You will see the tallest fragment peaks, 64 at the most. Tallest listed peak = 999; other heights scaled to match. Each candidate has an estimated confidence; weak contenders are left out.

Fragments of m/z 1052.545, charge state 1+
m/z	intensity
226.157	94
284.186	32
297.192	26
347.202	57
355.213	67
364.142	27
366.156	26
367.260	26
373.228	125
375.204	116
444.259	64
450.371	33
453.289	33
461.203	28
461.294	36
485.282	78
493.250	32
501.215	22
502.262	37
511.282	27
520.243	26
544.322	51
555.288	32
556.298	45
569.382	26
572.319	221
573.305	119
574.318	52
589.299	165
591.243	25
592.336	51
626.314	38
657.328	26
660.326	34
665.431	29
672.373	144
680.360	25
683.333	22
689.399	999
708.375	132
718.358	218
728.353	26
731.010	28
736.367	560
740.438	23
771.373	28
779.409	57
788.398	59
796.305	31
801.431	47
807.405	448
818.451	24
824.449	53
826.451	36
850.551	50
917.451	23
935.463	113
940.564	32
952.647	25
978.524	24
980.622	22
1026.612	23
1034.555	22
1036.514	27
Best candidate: FSEPKFAQV
Probability correct: 0.99
Modified residues: none
Cleavages seen: 6 of 8
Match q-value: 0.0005
Protein match: Uncharacterized protein C1orf198 (C1orf198, Q9H425)
Residues the ladder does not order: F1-E3
Marked peaks:
226.157	94	PK internal
284.186	32	?
297.192	26	?
347.202	57	KFA internal
355.213	67	?
364.142	27	?
366.156	26	?
367.260	26	?
373.228	125	PKF internal
375.204	116	?
444.259	64	PKFA internal
450.371	33	?
453.289	33	?
461.203	28	b4
461.294	36	?
485.282	78	?
493.250	32	?
501.215	22	?
502.262	37	EPKF internal
511.282	27	?
520.243	26	?
544.322	51	?
555.288	32	?
556.298	45	?
569.382	26	?
572.319	221	PKFAQ internal
573.305	119	?
574.318	52	?
589.299	165	b5
591.243	25	?
592.336	51	?
626.314	38	?
657.328	26	?
660.326	34	?
665.431	29	?
672.373	144	y6-NH3
680.360	25	?
683.333	22	?
689.399	999	y6
708.375	132	a6
718.358	218	b6-H2O
728.353	26	?
731.010	28	?
736.367	560	b6
740.438	23	?
771.373	28	?
779.409	57	a7
788.398	59	?
796.305	31	?
801.431	47	?
807.405	448	b7
818.451	24	?
824.449	53	?
826.451	36	?
850.551	50	?
917.451	23	b8-H2O
935.463	113	b8
940.564	32	?
952.647	25	?
978.524	24	?
980.622	22	?
1026.612	23	?
1034.555	22	?
1036.514	27	?

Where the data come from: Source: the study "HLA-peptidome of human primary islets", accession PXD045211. Species: Homo sapiens. The sample: material: pancreatic islets; clinical group: non-diabetic donor; treatment: none (untreated); extract: HLA class I-bound peptides (W6/32 immunoprecipitation). Prep note: protease digestion skipped. Run on timsTOF SCP.